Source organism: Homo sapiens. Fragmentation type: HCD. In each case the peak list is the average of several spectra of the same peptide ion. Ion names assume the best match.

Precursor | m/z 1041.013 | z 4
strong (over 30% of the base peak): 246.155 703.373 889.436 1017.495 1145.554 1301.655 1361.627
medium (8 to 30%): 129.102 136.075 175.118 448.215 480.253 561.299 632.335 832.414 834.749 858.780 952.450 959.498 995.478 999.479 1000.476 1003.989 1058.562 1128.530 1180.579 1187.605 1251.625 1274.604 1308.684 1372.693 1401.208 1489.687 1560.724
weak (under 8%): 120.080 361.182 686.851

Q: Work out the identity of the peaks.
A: 175.12 -> y1 +R | 246.16 -> y2 +A | 361.18 -> y3 +D | 448.22 -> y4 +S | 561.30 -> y5 +L | 632.34 -> y6 +A | 703.37 -> y7 +A | 832.41 -> y8 +E | 889.44 -> y9 +G | 1017.50 -> y10 +Q | 1145.55 -> y11 +Q | 1274.60 -> y12 +E | 1361.63 -> y13 +S | 1489.69 -> y14 +Q | 1560.72 -> y15 +A | 959.50 -> b8 | 480.25 -> b8²⁺ | 1058.56 -> b9 +V | 1187.61 -> b10 +E | 1301.66 -> b11 +N | 1372.69 -> b12 +A | 686.85 -> b12²⁺ | 995.48 -> b17²⁺ | 1180.58 -> b20²⁺ +KLE | 1251.63 -> b22²⁺ +AA | 834.75 -> b22³⁺ | 999.48 -> y10-H2O | 1000.48 -> y10-NH3 | 1128.53 -> y11-NH3 | 1308.68 -> b12-CH4SO

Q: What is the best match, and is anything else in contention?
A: M(ox)IQRLTAEVENAKC(cam)QNSKLEAAVAQSEQQGEAALSDAR, near certain

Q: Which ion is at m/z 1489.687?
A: m/z 1489.687 is identified as y14, representing the last 14 residues (QSEQQGEAALSDAR), charge 1+.

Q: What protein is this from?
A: Keratin, type II cuticular Hb3 (KRT83, P78385), residues 333 to 370; number of other genes with the same peptide: 3.

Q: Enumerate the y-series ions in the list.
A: y1, y2, y3, y4, y5, y6, y7, y8, y9, y10, y11, y12, y13, y14 and y15.

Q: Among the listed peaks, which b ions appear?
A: b8, b9, b10, b11, b12, b17, b20 and b22.